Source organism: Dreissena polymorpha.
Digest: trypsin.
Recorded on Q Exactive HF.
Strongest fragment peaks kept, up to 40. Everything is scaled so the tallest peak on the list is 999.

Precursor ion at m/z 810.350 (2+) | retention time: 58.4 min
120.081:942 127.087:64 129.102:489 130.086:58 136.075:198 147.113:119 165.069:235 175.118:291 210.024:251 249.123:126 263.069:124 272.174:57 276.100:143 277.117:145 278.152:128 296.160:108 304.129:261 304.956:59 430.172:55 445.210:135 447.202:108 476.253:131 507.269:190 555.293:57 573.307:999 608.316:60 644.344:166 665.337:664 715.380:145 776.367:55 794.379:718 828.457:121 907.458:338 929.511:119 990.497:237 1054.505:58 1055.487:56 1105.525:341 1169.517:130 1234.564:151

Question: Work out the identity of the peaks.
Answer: {"Imm-F": 120.08, "y1": 175.12, "internal FE-CO": 249.12, "internal DM[Oxidation]": 263.07, "internal FE": 277.12, "b3-H2O": 304.13, "y4": 507.27, "y5": 608.32, "y6": 665.34, "y7-H2O": 776.37, "y7": 794.38, "y8": 907.46, "y9-CH4SO": 990.50, "y9": 1054.51, "y10-CH4SO": 1105.53, "y10": 1169.52, "y11-CH4SO": 1234.56}

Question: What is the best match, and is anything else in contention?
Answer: SSFEDM[Oxidation]IEGTGFQR, probability 0.90

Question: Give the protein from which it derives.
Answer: 2-oxoglutarate dehydrogenase E1 component/KDG C-terminal domain-containing protein (DPMN_024576, A0A9D4LPZ9), residues 14 to 27.

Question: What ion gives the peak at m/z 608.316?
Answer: The annotation at m/z 608.316 is y5, which stands for the last 5 residues (TGFQR), charge 1+.